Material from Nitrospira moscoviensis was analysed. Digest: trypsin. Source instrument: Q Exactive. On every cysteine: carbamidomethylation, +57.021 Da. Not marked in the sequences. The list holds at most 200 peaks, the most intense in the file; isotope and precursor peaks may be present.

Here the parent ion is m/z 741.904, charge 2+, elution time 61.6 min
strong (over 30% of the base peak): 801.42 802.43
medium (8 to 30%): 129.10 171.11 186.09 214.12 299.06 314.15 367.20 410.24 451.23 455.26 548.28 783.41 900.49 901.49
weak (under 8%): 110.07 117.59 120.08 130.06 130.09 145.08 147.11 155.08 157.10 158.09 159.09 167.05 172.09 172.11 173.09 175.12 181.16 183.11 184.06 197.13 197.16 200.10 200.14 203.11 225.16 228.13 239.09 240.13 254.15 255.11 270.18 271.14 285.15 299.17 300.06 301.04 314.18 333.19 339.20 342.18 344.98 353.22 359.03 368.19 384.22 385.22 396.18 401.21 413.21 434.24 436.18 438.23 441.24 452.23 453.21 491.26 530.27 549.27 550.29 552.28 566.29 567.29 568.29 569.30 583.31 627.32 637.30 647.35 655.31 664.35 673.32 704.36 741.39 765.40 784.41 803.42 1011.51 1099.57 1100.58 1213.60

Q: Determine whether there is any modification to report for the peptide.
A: No modification to report.

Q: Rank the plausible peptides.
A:
1. LGVNAQVPGVGGTWK (prob. 0.99)

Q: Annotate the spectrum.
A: 147.11 = y1, 333.19 = y2, 434.24 = y3, 491.26 = y4, 548.28 = y5, 647.35 = y6, 704.36 = y7, 801.42 = y8, 401.21 = y8++, 900.49 = y9, 1099.57 = y11, 550.29 = y11++, 171.11 = b2, 270.18 = b3, 384.22 = b4, 455.26 = b5, 583.31 = b6, 129.10 = y1-H2O, 130.09 = y1-NH3, 530.27 = y5-H2O, 783.41 = y8-H2O, 1011.51 = y10-NH3, 367.20 = b4-NH3, 438.23 = b5-NH3, 566.29 = b6-NH3, 155.08 = PG internal, 157.10 = GV internal, 158.09 = NA-CO internal, 172.11 = AQ-CO internal, 186.09 = NA internal, 197.13 = VP internal, 200.10 = AQ internal, 200.14 = QV-CO internal, 214.12 = VN internal, 228.13 = QV internal, 254.15 = VPG internal, 271.14 = GVN internal, 285.15 = VNA internal, 299.17 = AQV internal, 314.15 = NAQ internal, 342.18 = GVNA internal, 353.22 = VPGV internal, 368.19 = PGVGG internal, 413.21 = VNAQ internal, 159.09 = imm(W), 567.29 = b6-NH3 isotope, 568.29 = b6-NH3 2nd isotope, 784.41 = y8-H2O isotope, 802.43 = y8 isotope, 803.42 = y8 2nd isotope, 901.49 = y9 isotope